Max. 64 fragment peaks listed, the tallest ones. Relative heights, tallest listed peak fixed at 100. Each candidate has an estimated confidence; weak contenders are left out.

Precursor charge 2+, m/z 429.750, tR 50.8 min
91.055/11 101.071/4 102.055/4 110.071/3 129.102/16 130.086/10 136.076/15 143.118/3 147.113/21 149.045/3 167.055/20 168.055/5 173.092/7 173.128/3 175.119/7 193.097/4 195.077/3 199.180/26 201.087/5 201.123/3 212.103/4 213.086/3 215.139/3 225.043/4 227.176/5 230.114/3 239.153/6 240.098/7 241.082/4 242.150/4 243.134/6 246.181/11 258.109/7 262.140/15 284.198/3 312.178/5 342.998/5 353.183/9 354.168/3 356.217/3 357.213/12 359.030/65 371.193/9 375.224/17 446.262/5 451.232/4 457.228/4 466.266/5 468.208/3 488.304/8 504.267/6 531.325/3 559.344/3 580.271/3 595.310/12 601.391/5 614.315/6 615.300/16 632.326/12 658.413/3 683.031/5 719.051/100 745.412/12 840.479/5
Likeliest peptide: QELIEVK 0.99
Elemental formula: C38H67N9O13 | Theoretical neutral mass: 857.4858 Da | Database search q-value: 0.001 | Precursor neutral mass: 857.485 Da
Peak annotations:
mz,ion
101.071,a1
102.055,imm(E)
129.102,y1-H2O
130.086,y1-NH3
147.113,y1
230.114,a2
240.098,b2-H2O
241.082,b2-NH3
246.181,y2
258.109,b2
353.183,b3-H2O
354.168,b3-NH3
356.217,int(ELI)
357.213,y3-H2O
371.193,b3
375.224,y3
466.266,b4-H2O
488.304,y4
595.310,b5-H2O
601.391,y5

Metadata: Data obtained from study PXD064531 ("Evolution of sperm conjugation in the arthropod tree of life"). Proteins were cut into peptides with trypsin. Instrument: Orbitrap Fusion Lumos.